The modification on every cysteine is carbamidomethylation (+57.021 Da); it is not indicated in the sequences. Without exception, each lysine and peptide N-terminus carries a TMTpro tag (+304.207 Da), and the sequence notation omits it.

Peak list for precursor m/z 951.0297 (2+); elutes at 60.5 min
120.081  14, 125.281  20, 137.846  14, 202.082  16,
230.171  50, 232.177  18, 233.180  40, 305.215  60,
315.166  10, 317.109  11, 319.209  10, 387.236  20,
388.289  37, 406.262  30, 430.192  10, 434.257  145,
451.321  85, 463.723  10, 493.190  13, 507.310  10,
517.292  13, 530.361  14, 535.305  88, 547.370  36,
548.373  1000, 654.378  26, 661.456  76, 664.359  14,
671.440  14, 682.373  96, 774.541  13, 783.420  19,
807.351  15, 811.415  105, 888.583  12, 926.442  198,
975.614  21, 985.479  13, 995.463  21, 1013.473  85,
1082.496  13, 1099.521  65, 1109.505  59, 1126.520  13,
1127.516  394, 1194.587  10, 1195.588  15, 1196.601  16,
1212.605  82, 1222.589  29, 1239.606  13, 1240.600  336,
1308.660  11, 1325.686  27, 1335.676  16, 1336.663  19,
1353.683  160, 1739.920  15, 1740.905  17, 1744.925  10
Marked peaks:
ion	m/z
immonium F	120.081
internal SN	202.082
tag ion	305.215
internal SNL	315.166
internal DSN	317.109
a1	406.262
internal DSNL	430.192
b1	434.257
y1	451.321
internal TFED	493.190
a2	507.310
b2-H2O	517.292
y2-H2O	530.361
b2	535.305
y2	548.373
a3	654.378
y3	661.456
b3-H2O	664.359
b3	682.373
y4	774.541
a4	783.420
b4	811.415
y5	888.583
b5	926.442
y6	975.614
a6	985.479
b6-H2O	995.463
b6	1013.473
a7	1099.521
b7-H2O	1109.505
b7	1127.516
a8	1212.605
b8-H2O	1222.589
b8	1240.600
a9	1325.686
b9-H2O	1335.676
b9-NH3	1336.663
b9	1353.683
Peptide call: ETFEDSNLIPK
Estimated probability: 0.99
Theoretical neutral mass: 1900.0439 Da
Protein's organism: Homo sapiens
Measured neutral mass: 1900.045 Da

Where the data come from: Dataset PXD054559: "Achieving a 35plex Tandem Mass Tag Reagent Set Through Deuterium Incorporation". Sample origin: Homo sapiens. Recorded for this sample: material: cells. Proteins were proteolysed with trypsin. For these spectra the fragmentation method was HCD.